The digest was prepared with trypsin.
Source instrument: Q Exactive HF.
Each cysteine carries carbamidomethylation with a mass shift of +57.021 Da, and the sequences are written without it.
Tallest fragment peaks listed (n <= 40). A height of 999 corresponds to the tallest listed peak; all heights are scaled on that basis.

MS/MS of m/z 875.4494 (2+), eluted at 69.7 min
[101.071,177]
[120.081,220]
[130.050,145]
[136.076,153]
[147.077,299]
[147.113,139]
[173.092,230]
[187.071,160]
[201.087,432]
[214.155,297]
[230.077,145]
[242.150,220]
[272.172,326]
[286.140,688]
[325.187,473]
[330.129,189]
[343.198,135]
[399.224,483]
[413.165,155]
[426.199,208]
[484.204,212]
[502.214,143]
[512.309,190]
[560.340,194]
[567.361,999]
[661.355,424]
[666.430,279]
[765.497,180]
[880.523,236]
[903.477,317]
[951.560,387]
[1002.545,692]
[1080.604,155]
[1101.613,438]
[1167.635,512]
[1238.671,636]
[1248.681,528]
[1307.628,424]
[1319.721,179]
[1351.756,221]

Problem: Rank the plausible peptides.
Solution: AEETAFVVDEVSNIVK (prob. 99%)

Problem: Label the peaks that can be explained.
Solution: 120.08 F immonium | 147.11 y1 | 173.09 a2 | 201.09 b2 | 330.13 b3 | 413.17 b4-H2O | 484.20 b5-H2O | 502.21 b5 | 560.34 y5 | 903.48 y8 | 1002.55 y9 | 1101.61 y10 | 1248.68 y11 | 1319.72 y12

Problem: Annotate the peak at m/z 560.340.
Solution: The peak at m/z 560.340 is the ion y5, which here means the last 5 residues (SNIVK), charge 1+.

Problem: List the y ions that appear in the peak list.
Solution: y1, y5, y8, y9, y10, y11 and y12.